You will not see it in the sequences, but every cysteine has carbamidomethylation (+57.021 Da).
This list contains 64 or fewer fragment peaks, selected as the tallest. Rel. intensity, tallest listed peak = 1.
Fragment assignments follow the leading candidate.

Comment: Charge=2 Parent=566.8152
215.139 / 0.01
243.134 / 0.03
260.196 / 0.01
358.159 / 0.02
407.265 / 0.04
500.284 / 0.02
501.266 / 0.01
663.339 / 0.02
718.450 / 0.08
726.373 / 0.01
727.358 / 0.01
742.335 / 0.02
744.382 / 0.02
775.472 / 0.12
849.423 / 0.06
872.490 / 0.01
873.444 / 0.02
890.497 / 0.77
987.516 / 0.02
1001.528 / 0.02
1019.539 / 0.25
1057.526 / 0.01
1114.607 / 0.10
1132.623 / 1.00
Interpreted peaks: y2 = 260.196; y3 = 407.265; y5 = 718.450; y6 = 775.472; y7 = 890.497; y8 = 1019.539; b2 = 243.134; b3 = 358.159; b6 = 726.373; y7-H2O = 872.490; y8-H2O = 1001.528; y8-H2O 2+ = 501.266; a2 = 215.139; precursor = 1132.623
Possible sequences:
1. LEDGPK(hib)FLK: 90%
Modified residues: hydroxyisobutyrylation on K6
Molecular formula: C53H85N11O16
Precursor mass error: -1.5 ppm
Bond coverage: 6 of 8
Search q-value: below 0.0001
Species: Mus musculus
Residues the ladder does not order: P5-K6, L8-K9

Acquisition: Species sampled: Mus musculus. Sample details: material: kidney. Proteins were digested with trypsin. The measurements were made on timsTOF Pro. Fragments with a clear isotope pattern were recalculated as singly charged ions.